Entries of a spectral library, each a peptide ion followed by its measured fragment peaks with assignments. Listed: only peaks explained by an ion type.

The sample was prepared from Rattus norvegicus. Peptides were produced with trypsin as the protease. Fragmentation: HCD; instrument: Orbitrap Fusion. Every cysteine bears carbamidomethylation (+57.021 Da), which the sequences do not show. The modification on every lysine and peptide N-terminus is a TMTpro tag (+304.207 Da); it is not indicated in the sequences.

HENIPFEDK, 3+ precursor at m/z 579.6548
- 120.0811 -> 0.18 immonium F
- 217.1338 -> 0.51 int. PF-CO
- 221.6405 -> 0.39 b1²⁺
- 226.0825 -> 0.09 int. EN-H2O
- 244.0930 -> 0.04 int. EN
- 245.1288 -> 0.18 int. PF
- 249.1234 -> 0.06 int. FE-CO
- 277.1185 -> 0.04 int. FE
- 286.1617 -> 0.47 b2²⁺
- 305.2145 -> 0.24 whole tag
- 334.1778 -> 0.14 b3-H2O²⁺
- 334.6696 -> 0.07 b3-NH3²⁺
- 343.1832 -> 1.00 b3²⁺
- 374.1710 -> 0.04 int. PFE
- 399.7252 -> 0.04 b4²⁺
- 414.2786 -> 0.19 a1
- 442.2736 -> 0.69 b1
- 451.3202 -> 0.58 y1
- 470.2592 -> 0.05 y5²⁺
- 489.1974 -> 0.03 int. PFED
- 543.3212 -> 0.04 a2
- 566.3475 -> 0.41 y2
- 571.3165 -> 0.23 b2
- 657.3643 -> 0.08 a3
- 667.3474 -> 0.03 b3-H2O
- 677.3802 -> 0.12 y3-H2O
- 685.3594 -> 0.56 b3
- 695.3901 -> 0.33 y3
- 770.4483 -> 0.11 a4
- 798.4433 -> 0.09 b4
- 842.4583 -> 0.17 y4
- 939.5109 -> 0.15 y5
Match probability: 99%

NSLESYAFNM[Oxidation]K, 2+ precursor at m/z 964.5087
- 120.0812 -> 0.06 immonium F
- 136.0758 -> 0.12 immonium Y
- 305.2146 -> 0.54 whole tag
- 391.2625 -> 0.21 a1
- 419.2575 -> 0.92 b1
- 451.3203 -> 0.86 y1
- 478.2950 -> 0.28 a2
- 488.2791 -> 0.15 b2-H2O
- 506.2899 -> 0.84 b2
- 534.3577 -> 0.74 y2-CH4SO
- 591.3795 -> 0.35 a3
- 598.3555 -> 0.08 y2
- 601.3635 -> 0.18 b3-H2O
- 619.3741 -> 0.57 b3
- 648.4007 -> 0.61 y3-CH4SO
- 712.3995 -> 0.14 y3
- 720.4219 -> 0.16 a4
- 731.3923 -> 0.05 b4-NH3
- 748.4170 -> 1.00 b4
- 795.4692 -> 0.45 y4-CH4SO
- 807.4542 -> 0.12 a5
- 817.4391 -> 0.30 b5-H2O
- 835.4488 -> 0.66 b5
- 859.4675 -> 0.08 y4
- 866.5063 -> 0.42 y5-CH4SO
- 930.5084 -> 0.07 y5
- 932.5106 -> 0.09 p-CH4SO²⁺
- 970.5174 -> 0.38 a6
- 980.5017 -> 0.43 b6-H2O
- 998.5122 -> 0.49 b6
- 1029.5704 -> 0.15 y6-CH4SO
- 1041.5569 -> 0.06 a7
- 1069.5497 -> 0.72 b7
- 1116.6023 -> 0.24 y7-CH4SO
- 1180.6011 -> 0.05 y7
- 1188.6230 -> 0.15 a8
- 1216.6165 -> 0.24 b8
- 1245.6422 -> 0.11 y8-CH4SO
- 1330.6597 -> 0.19 b9
- 1413.7001 -> 0.06 b10-CH4SO
- 1445.7677 -> 0.06 y10-CH4SO
Match probability: 99%

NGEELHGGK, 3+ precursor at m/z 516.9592
- 167.0928 -> 0.04 int. HG-CO
- 187.0715 -> 0.03 int. GE
- 195.0878 -> 0.15 int. HG
- 223.1555 -> 0.04 int. LH-CO
- 251.1504 -> 0.09 int. LH
- 252.1091 -> 0.02 int. HGG
- 305.2144 -> 0.12 whole tag
- 308.1718 -> 0.02 int. LHG
- 351.7146 -> 0.19 y4²⁺
- 391.2624 -> 0.02 a1
- 419.2574 -> 0.16 b1
- 451.3201 -> 0.12 y1
- 476.2790 -> 0.17 b2
- 508.3417 -> 0.26 y2
- 565.3632 -> 0.92 y3
- 577.3268 -> 0.11 a3
- 588.2958 -> 0.02 b3-NH3
- 605.3217 -> 0.48 b3
- 702.4224 -> 0.12 y4
- 706.3694 -> 0.24 a4
- 716.3550 -> 0.02 b4-H2O
- 717.3359 -> 0.03 b4-NH3
- 734.3642 -> 1.00 b4
- 815.5064 -> 0.02 y5
- 819.4535 -> 0.13 a5
- 847.4485 -> 0.27 b5
Match probability: 99%